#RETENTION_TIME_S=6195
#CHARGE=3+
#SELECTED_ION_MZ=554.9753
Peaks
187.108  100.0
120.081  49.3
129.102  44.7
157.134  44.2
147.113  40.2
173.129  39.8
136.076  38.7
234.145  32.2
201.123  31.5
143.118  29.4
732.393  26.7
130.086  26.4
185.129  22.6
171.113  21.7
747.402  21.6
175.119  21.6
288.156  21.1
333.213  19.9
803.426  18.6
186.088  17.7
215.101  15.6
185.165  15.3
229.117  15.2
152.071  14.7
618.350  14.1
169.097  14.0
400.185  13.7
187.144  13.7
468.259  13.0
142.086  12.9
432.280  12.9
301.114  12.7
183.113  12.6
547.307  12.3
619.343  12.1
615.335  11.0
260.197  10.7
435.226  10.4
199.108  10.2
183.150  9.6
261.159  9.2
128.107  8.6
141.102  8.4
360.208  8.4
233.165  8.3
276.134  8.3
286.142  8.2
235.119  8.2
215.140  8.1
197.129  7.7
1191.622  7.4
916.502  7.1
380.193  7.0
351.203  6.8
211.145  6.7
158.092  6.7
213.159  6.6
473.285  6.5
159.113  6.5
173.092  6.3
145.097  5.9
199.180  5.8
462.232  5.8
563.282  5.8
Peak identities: 120.081 is Imm-F | 129.102 is y1-H2O | 130.086 is y1-NH3 | 147.113 is y1 | 157.134 is a2 | 185.129 is b2 | 234.145 is y2 | 286.142 is int ADV | 301.114 is int NAD | 333.213 is y3 | 400.185 is int NADV | 432.280 is y4 | 435.226 is int TK[Carboxymethyl]F | 462.232 is int K[Carboxymethyl]FQ | 547.307 is y5 | 563.282 is int TK[Carboxymethyl]FQ | 618.350 is y6 | 619.343 is b5 | 732.393 is y7 | 747.402 is b6 | 803.426 is y8 | 916.502 is y9 | 1191.622 is y11
Possible sequences:
  LATK[Carboxymethyl]FQLANADVVSK (70%)

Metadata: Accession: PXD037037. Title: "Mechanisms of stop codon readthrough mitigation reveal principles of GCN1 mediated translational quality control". Species in the dataset: Caenorhabditis elegans and Homo sapiens. The protease used was trypsin. MS2 spectra: HCD, acquired on Q Exactive HF.